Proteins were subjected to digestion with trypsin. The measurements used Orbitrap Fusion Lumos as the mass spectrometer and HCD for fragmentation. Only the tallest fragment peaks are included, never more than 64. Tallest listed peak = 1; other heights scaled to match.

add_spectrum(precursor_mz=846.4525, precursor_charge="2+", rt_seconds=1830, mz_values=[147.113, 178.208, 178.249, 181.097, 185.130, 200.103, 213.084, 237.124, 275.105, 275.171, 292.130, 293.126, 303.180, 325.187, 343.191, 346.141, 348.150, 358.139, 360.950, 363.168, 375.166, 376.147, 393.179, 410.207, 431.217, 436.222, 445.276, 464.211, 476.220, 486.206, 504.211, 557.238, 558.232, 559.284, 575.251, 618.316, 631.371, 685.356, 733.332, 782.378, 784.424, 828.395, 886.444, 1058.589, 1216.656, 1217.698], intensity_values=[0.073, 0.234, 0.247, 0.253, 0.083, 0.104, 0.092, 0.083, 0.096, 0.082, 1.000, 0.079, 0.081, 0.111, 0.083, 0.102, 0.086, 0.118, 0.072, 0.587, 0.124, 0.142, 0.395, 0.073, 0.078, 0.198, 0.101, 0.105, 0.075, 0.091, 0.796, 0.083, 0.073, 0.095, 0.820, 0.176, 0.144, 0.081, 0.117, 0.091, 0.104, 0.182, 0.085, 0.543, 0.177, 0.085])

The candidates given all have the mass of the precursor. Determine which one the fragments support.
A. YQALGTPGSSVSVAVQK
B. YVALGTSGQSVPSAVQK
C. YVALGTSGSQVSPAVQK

A (YQALGTPGSSVSVAVQK). Matched ions (b and y): 8 for A, 3 for B and 3 for C.

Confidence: 0.99
Fragment matches: y1 = 147.113, b2-NH3 = 275.105, y2 = 275.171, b2 = 292.130, b3-NH3 = 346.141, b3 = 363.168, y4 = 445.276, y6 = 631.371, y11 = 1058.589, y13 = 1216.656